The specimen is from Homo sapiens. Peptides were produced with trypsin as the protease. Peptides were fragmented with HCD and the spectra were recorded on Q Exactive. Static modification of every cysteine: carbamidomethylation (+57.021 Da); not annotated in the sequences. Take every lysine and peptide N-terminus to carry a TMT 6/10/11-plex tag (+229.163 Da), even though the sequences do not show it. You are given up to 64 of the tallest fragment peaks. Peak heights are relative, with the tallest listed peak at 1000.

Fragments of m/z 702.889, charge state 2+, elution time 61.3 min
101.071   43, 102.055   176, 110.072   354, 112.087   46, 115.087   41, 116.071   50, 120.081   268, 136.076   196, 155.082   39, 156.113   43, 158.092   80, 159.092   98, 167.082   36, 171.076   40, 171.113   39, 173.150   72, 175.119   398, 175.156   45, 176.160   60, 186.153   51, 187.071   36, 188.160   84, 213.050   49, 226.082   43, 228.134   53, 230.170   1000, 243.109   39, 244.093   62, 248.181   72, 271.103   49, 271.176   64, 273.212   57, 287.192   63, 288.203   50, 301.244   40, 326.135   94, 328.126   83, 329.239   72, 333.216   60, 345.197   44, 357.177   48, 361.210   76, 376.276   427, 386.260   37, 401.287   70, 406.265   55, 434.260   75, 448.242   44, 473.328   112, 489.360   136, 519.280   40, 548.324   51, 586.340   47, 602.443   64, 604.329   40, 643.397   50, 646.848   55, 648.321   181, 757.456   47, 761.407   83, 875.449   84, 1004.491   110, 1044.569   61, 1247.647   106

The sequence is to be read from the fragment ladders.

Since the precursor at m/z 702.889 has charge 2+, its neutral mass is 1403.763 Da.

Take water plus a proton (19.018) as the start and read the y series from the C-terminus:
y1 175.119: +156.101 = R
y2 288.203: +113.084 = L/I
y3 401.287: +113.084 = L/I
y? 757.456: +356.169 = an unresolved gap
y? 1044.569: +287.113 = a gap that fits T + W (order open)
MH+ - last y ion: 360.20 = M with the terminal +229.16

b series, read from the N-terminus, beginning at a proton (1.007):
b1 361.210: +360.203 = M with the terminal +229.16
b2 448.242: +87.032 = S
b3 519.280: +71.038 = A
b4 648.321: +129.041 = E
b5 761.407: +113.086 = L/I
b6 875.449: +114.042 = N
b7 1004.491: +129.042 = E
Subtract the last b ion from the whole peptide (MH+, less water): 382.27 = an unresolved gap

The peptide assignment is MSAEINEIIR, for which the calculated mass is 1403.765 Da. The masses do not tell L from I, so that choice is not read from the ladders.

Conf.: 0.99
Peak labels: 102.055 (immonium E); 112.087 (immonium R-NH3); 158.092 (y1-NH3); 175.119 (y1); 230.170 (tag ion); 271.176 (y2-NH3); 288.203 (y2); 333.216 (a1); 357.177 (internal-EIN); 361.210 (b1); 401.287 (y3); 448.242 (b2); 519.280 (b3); 648.321 (b4); 757.456 (y6); 761.407 (b5); 875.449 (b6); 1004.491 (b7); 1044.569 (y9)